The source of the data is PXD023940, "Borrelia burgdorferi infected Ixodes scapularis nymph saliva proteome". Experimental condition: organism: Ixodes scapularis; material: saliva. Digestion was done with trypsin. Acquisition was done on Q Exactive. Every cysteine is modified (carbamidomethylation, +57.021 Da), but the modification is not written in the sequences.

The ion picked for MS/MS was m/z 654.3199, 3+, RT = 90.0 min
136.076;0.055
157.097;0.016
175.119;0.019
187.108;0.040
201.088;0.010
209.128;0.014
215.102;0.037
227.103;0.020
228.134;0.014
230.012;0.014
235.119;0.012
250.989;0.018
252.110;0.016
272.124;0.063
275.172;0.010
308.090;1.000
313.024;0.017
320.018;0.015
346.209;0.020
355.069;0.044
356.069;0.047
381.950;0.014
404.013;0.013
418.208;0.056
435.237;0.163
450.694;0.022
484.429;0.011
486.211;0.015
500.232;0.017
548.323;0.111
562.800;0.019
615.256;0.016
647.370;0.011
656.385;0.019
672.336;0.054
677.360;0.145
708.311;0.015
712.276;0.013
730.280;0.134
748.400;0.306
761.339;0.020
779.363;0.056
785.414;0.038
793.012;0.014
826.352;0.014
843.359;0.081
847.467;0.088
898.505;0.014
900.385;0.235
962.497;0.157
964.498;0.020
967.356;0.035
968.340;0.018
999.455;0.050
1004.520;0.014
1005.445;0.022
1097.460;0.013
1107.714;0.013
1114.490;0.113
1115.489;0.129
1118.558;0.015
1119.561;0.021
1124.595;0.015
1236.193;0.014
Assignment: HNSFEDLGVDVAELPYR, high, 99%
Mods: none | Calculated mass: 1959.9327 Da | Error: +2.7 ppm | Neutral mass: 1959.938 Da | Order taken from the database: H1-N2, S3-F4, P15-Y16
Peaks accounted for:
m/z 136.08: imm(Y)
m/z 157.10: internal GV
m/z 175.12: y1
m/z 187.11: internal VD-CO
m/z 201.09: internal AE
m/z 215.10: internal VD
m/z 252.11: b2
m/z 272.12: internal GVD
m/z 418.21: y3-NH3
m/z 435.24: y3
m/z 450.69: b8++
m/z 486.21: b4
m/z 500.23: b9++
m/z 548.32: y4
m/z 615.26: b5
m/z 677.36: y5
m/z 712.28: b6-H2O
m/z 730.28: b6
m/z 748.40: y6
m/z 843.36: b7
m/z 847.47: y7
m/z 900.39: b8
m/z 962.50: y8
m/z 999.46: b9
m/z 1097.46: b10-NH3
m/z 1114.49: b10
m/z 1115.49: b10 13C